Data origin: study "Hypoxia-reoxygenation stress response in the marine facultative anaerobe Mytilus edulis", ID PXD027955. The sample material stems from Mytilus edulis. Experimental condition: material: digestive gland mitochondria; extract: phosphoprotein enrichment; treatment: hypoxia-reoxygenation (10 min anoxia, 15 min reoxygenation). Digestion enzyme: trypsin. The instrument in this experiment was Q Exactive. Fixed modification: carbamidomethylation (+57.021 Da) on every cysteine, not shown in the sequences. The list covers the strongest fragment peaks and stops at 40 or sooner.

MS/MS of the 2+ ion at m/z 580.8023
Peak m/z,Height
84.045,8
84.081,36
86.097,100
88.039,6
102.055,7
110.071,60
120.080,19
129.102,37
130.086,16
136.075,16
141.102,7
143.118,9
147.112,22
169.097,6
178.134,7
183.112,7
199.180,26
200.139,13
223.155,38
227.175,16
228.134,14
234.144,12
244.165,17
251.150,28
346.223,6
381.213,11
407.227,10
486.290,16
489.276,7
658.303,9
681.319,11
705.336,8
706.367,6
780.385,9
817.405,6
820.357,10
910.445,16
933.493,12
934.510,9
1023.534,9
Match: HLIDSDVFSK (confidence 99%)
Modified residues: none | Elemental formula: C52H81N13O17 | Theoretical neutral mass: 1159.5873 Da | Intensity explained: 70% | Taxon: Mytilus edulis | Observed mass: 1159.590 Da | Residues the ladder does not order: I3-D6
Marked peaks:
86.10  Imm-L/I
110.07  Imm-H
223.16  a2
129.10  y1-H2O
84.08  Imm-K-NH3
251.15  b2
199.18  internal LI-CO
147.11  y1
120.08  Imm-F
130.09  y1-NH3
910.45  y8
227.18  internal LI
234.14  y2
681.32  b6
381.21  y3
1023.53  y9
780.39  b7
88.04  Imm-D
346.22  b3-H2O